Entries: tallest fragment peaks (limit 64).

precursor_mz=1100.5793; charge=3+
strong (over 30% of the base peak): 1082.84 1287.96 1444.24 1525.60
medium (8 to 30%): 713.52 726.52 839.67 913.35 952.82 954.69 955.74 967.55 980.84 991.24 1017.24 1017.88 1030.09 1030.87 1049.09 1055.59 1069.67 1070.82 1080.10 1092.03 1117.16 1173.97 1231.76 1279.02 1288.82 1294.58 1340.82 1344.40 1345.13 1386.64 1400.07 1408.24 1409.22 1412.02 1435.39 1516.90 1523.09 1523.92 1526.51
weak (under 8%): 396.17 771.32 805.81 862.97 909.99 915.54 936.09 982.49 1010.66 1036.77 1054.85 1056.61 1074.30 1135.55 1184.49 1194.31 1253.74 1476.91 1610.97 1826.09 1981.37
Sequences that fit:
1) HIYAQIIDDNK[Label:13C(6)15N(2)]GVTLAQASSK[Label:13C(6)15N(2)]DSDIATTATK[Label:13C(6)15N(2)]	0.99
Modifications: a heavy SILAC label on K11, a heavy SILAC label on K21 and a heavy SILAC label on K31 | Molecular formula: C122[13C]18H231N33[15N]6O51 | Mass error: +1.6 ppm | Share of listed intensity explained: 51% | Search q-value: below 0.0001 | Protein: Large ribosomal subunit protein uL18 (rplR, A6QJ76) | Order not shown by the fragments: H1-I2, N10-K11, G12-V13, T14-L15, A16-Q17, S20-K21, S23-D24, I25-A26, T27-A29, T30-K31
Explained peaks: 713.52 y7+; 915.54 y9+; 1253.74 y12+; 1340.82 y13+; 1412.02 y14+; 1610.97 y16+; 913.35 y18++; 991.24 y20++; 1173.97 y23++; 1287.96 y25++; 1344.40 y26++; 1408.24 y27++; 1444.24 y28++; 1525.60 y29++; 726.52 b6+; 839.67 b7+; 954.69 b8+; 1069.67 b9+; 980.84 b18++; 1135.55 b21++; 1294.58 b24++; 1386.64 b26++; 1523.09 b29++; 396.17 b3-H2O+; 936.09 b17-H2O++; 1070.82 b9+ isotope

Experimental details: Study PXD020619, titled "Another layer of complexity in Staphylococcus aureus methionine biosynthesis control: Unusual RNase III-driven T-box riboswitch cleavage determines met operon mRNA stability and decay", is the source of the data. The sample was prepared from Staphylococcus aureus subsp. aureus str. Newman. Protein cleavage by trypsin. MS2 fragmentation method: CID. Expect fragment mass errors of up to 0.5 m/z.